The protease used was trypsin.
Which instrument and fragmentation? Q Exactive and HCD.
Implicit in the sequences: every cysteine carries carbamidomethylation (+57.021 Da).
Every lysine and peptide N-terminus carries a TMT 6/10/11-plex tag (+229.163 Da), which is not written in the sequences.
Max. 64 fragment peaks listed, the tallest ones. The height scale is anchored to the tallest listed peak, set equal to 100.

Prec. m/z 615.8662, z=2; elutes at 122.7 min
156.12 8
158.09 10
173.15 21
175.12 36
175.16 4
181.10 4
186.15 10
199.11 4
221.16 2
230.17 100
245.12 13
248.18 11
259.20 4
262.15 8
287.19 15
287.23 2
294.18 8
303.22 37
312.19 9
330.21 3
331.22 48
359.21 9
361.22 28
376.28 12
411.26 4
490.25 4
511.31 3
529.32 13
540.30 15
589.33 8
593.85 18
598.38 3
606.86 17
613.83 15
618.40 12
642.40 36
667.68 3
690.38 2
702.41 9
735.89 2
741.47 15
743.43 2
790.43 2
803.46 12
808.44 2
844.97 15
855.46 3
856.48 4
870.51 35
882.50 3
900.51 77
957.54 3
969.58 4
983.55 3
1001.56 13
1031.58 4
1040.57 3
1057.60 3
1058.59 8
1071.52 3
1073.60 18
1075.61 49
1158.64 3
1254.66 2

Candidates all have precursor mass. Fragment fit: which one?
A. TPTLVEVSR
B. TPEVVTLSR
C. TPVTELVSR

Result: A, TPTLVEVSR. Matched b and y ions: 13 for A, 6 for B and 8 for C.

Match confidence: near certain
Labelled peaks: 175.12 y1 | 262.15 y2 | 361.22 y3 | 589.33 y5 | 702.41 y6 | 803.46 y7 | 900.51 y8 | 331.22 b1 | 529.32 b3 | 642.40 b4 | 741.47 b5 | 870.51 b6 | 969.58 b7 | 158.09 y1-NH3 | 245.12 y2-NH3 | 882.50 y8-H2O | 511.31 b3-H2O | 303.22 a1 | 606.86 precursor-H2O^2+ | 181.10 internal-PT-H2O | 199.11 internal-PT | 294.18 internal-PTL-H2O | 312.19 internal-PTL | 411.26 internal-PTLV | 540.30 internal-PTLVE | 230.17 cleaved tag